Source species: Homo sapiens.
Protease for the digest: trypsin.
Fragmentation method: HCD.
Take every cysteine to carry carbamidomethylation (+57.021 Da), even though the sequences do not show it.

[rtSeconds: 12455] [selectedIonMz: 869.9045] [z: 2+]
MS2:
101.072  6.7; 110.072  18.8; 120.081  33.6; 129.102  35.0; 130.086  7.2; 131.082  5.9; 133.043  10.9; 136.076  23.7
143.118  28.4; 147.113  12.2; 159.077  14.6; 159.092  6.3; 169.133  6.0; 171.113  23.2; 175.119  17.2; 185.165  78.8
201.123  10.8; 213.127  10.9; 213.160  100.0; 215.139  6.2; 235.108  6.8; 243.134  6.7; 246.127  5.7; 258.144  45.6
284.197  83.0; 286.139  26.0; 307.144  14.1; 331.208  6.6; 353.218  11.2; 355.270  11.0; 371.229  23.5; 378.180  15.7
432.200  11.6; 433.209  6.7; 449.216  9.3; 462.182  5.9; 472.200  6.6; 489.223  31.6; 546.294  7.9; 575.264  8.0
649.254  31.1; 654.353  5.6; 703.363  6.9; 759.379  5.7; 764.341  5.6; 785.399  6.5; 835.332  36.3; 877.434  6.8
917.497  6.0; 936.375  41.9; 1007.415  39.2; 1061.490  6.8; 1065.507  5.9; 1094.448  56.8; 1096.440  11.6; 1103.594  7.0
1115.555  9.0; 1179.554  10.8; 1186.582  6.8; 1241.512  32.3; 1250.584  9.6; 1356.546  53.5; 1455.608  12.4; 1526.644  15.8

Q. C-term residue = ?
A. Arginine, R.

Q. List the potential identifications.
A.
1) LVAVDFSATWCGPCR: very strong, 99%

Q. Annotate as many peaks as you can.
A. 213.160 b2, 284.197 b3, 185.165 a2, 1094.448 y9, 1356.546 y11, 936.375 y7, 1007.415 y8, 835.332 y6, 120.081 F immonium, 1241.512 y10, 489.223 y4, 649.254 y5, 143.118 int. VA-CO, 286.139 int. AVD, 171.113 int. VA, 175.119 y1, 1526.644 y13, 159.077 int. SA, 1455.608 y12, 432.200 y3, 133.043 C(cam) immonium, 1250.584 b11, 235.108 int. FS, 433.209 int. AVDF, 472.200 y4-NH3, 159.092 W immonium, 131.082 int. SA-CO